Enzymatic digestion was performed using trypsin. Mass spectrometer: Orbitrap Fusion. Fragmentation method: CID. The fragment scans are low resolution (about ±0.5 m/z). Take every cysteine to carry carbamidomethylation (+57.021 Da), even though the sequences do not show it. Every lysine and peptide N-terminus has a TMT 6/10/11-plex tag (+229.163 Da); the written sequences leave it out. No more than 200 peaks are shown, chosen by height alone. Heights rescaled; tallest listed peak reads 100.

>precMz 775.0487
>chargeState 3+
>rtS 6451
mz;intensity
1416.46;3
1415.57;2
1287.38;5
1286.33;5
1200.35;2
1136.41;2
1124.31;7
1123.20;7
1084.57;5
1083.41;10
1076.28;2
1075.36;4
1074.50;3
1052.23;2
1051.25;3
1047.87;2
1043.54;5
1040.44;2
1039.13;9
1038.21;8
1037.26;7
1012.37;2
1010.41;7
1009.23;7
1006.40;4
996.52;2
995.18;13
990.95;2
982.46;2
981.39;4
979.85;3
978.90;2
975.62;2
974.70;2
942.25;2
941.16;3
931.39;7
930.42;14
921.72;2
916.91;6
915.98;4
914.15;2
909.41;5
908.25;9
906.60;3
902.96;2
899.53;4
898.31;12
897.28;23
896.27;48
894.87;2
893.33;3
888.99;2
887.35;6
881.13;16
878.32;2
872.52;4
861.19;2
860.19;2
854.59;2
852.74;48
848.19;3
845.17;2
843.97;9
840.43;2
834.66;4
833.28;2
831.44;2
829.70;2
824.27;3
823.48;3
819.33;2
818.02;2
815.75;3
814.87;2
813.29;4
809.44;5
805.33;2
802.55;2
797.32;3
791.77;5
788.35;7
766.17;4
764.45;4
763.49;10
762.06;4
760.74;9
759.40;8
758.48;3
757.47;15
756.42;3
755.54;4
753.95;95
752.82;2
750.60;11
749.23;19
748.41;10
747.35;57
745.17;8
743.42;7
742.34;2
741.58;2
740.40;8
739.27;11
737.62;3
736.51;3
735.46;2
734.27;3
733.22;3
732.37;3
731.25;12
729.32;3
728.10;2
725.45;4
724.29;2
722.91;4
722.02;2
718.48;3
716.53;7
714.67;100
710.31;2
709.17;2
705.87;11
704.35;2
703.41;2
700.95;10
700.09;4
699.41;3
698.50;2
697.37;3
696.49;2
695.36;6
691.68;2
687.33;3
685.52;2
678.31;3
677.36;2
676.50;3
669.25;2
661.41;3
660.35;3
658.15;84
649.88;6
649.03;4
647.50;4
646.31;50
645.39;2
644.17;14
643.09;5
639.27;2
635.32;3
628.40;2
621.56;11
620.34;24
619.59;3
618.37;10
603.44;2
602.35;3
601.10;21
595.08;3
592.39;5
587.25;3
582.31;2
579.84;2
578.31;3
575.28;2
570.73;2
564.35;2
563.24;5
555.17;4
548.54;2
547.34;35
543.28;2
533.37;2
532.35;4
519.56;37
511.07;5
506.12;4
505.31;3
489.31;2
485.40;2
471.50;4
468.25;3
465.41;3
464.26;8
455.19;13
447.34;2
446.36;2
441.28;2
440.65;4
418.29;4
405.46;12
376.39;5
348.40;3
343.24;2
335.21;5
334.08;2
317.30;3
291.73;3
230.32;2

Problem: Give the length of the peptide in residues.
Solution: Residue count: 17.

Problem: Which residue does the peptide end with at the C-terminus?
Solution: Arginine (R)

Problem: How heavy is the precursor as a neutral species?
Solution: In daltons, 2322.124, from (m/z − 1.00728) × 3.

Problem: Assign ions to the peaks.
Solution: 405.46 b5²⁺, 455.19 b6²⁺, 464.26 y3, 465.41 y3 iso1, 468.25 b2, 519.56 b7²⁺, 563.24 y4, 564.35 y4 iso1, 582.31 b3, 601.10 b8²⁺, 620.34 y5, 644.17 y10²⁺, 658.15 b9²⁺, 695.36 b4, 696.49 b4 iso1, 714.67 b10²⁺, 731.25 y6-H2O, 732.37 y6-H2O iso1, 749.23 y6, 809.44 b5, 852.74 b12²⁺, 881.13 b13²⁺, 896.27 y7, 897.28 y7 iso1, 908.25 b6, 909.41 b6 iso1, 930.42 b14²⁺, 995.18 b15²⁺, 1415.57 y11

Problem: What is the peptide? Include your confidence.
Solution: THNLNVEYNIFEGVECR (confident)

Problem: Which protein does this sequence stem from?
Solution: Dihydropyrimidinase-related protein 4 (DPYSL4, O14531), residues 424 to 440.

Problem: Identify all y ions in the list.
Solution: y3, y4, y5, y6, y7, y10 and y11.

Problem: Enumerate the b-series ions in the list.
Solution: b2, b3, b4, b5, b6, b7, b8, b9, b10, b12, b13, b14 and b15.